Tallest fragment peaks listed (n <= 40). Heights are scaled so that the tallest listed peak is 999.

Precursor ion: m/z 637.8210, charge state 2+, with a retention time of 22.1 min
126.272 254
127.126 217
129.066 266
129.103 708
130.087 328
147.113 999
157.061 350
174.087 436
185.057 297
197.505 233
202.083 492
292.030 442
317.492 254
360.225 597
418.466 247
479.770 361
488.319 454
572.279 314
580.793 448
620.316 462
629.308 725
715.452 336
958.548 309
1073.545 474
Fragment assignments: [(147.113, "y1 +K"), (360.225, "y3 +NV"), (488.319, "y4 +K"), (715.452, "y6 +QV"), (479.770, "y8^2 +NE"), (580.793, "y10^2 +SD"), (202.083, "b2 +NS"), (129.103, "y1-H2O"), (130.087, "y1-NH3"), (185.057, "b2-NH3"), (174.087, "a2"), (629.308, "precursor-NH3^2")]
Call: NSDNEQVKNVK
ID confidence: very strong
Lower-ranked matches: none
Modified residues: none | Calculated mass: 1273.6262 Da | Precursor error: +0.9 ppm | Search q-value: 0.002 | Residues the ladder does not order: N4-E5, Q6-V7, N9-V10

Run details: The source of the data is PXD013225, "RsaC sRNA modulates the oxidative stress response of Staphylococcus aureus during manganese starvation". The analysed material came from Staphylococcus aureus. The study examines how the atypical small RNA RsaC of Staphylococcus aureus controls the oxidative stress response, manganese import and nutritional immunity. Label-free proteomics compared cytoplasmic proteins of tested strains grown for 6 h in BHI or in manganese-depleted (chelex-treated) BHI with or without added MnCl2. The sample was digested using trypsin.